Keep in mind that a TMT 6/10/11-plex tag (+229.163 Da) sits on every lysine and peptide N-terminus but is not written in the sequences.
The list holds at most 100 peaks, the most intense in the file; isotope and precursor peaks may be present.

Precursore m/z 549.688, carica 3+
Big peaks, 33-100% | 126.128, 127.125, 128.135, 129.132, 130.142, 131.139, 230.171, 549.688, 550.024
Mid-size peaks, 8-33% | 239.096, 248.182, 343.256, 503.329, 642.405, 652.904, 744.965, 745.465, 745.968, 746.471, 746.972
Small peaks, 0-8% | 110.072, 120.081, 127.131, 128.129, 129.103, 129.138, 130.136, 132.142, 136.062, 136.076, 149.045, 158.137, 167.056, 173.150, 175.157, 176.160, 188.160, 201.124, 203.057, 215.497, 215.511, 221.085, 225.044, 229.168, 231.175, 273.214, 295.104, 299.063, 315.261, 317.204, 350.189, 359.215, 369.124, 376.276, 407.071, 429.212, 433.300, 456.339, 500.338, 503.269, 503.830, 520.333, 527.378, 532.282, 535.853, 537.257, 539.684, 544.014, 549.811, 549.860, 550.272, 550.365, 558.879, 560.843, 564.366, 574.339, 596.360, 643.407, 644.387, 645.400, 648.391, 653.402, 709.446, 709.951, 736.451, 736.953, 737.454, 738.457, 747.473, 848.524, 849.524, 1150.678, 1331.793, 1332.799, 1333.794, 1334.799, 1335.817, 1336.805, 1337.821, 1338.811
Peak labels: y1 +K (376.276); y2 +G (433.300); y3 +S (520.333); y4 +Q (648.391); y5^2 +K (503.329); y6^2 +D (560.843); y7^2 +A (596.360); y8^2 +I (652.904); b1 +I (343.256); b2 +I (456.339); b3 +A (527.378); b4 +D (642.405); b5^2 +K (500.338); b6^2 +Q (564.366); y8-NH3^2 (644.387); a1 (315.261); precursor-NH3^3 (544.014); precursor^3 (549.688); intact tag (230.171); tag reporter (126.128); tag reporter (127.125); tag reporter (127.131); tag reporter (128.129); tag reporter (128.135); tag reporter (129.132); tag reporter (129.138); tag reporter (130.136); tag reporter (130.142); tag reporter (131.139); tag reporter M+1 (132.142); intact tag M+1 (231.175); y5^2 M+1 (503.830); precursor^3 M+1 (550.024); b4 M+1 (643.407); y8^2 M+1 (653.402)
Peptide: IIADKQSGK
Match confidence: 99%
Cleavages seen: 8 of 8
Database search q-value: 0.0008
Taxon: Homo sapiens
Precursor neutral mass: 1646.042 Da
Residues the ladder does not order: none

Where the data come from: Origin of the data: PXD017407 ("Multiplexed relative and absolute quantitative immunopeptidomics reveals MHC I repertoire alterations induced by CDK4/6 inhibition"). The biological material was derived from Homo sapiens. MHC class I peptides immunoprecipitated with heavy-labelled hipMHC standards added, size-exclusion filtered, TMT 6-plex labelled, SP3 cleanup; C18 trap and analytical capillary column, Q Exactive HF-X. Sample conditions: strain: SK-MEL-28; material: cultured cells; extract: MHC class I immunoprecipitated peptides. Protease: trypsin. MS2 fragmentation method: HCD.